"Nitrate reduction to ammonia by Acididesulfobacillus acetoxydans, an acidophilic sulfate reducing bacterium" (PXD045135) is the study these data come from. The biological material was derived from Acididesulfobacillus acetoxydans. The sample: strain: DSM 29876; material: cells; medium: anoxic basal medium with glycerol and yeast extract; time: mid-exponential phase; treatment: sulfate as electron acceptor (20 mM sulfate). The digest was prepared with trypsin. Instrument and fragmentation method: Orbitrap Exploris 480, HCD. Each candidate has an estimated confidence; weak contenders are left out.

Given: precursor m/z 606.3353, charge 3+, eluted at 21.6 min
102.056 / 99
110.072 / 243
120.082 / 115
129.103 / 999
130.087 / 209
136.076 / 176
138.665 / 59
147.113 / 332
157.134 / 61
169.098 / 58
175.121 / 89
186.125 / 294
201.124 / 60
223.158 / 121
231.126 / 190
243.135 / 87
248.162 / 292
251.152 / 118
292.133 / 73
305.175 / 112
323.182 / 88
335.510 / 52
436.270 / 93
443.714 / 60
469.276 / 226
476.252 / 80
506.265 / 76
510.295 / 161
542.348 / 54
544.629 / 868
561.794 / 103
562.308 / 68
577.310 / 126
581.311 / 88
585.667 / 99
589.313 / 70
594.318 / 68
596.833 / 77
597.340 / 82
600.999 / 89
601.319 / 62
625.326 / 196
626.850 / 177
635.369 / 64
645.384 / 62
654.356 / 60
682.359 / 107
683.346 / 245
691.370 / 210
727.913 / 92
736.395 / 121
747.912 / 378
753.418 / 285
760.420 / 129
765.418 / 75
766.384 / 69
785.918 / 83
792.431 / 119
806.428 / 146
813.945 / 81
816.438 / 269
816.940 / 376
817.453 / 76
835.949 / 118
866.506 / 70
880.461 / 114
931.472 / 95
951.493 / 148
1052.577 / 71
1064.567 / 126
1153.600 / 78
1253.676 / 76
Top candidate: GKHIEVTDALKDYVTK [99%]
Modified residues: none
Formula: C81H133N21O26
Calculated monoisotopic mass: 1815.9731 Da
Precursor mass error: +6.1 ppm
Matched intensity: 75%
Organism: Acididesulfobacillus acetoxydans
Observed mass: 1815.984 Da
Order taken from the database: G1-K2, Y13-V14
Peak labels: 147.113: y1, 248.162: y2, 510.295: y4, 625.326: y5, 753.418: y6, 866.506: y7, 469.276: y8(2+), 1052.577: y9, 1153.600: y10, 577.310: y10(2+), 626.850: y11(2+), 691.370: y12(2+), 747.912: y13(2+), 816.438: y14(2+), 544.629: y14(3+), 186.125: b2, 323.182: b3, 436.270: b4, 765.418: b7, 880.461: b8, 951.493: b9, 476.252: b9(2+), 1064.567: b10, 596.833: b11(2+), 654.356: b12(2+), 835.949: b15(2+), 129.103: y1-H2O, 130.087: y1-NH3, 736.395: y6-NH3, 682.359: y12-H2O(2+), 169.098: b2-NH3, 305.175: b3-H2O, 201.124: int. VT, 223.158: int. HI-CO, 243.135: int. IE, 251.152: int. HI, 506.265: int. KDYV, 102.056: Imm-E, 110.072: Imm-H, 136.076: Imm-Y, 597.340: b11(2+) isotope, 816.940: y14(2+) isotope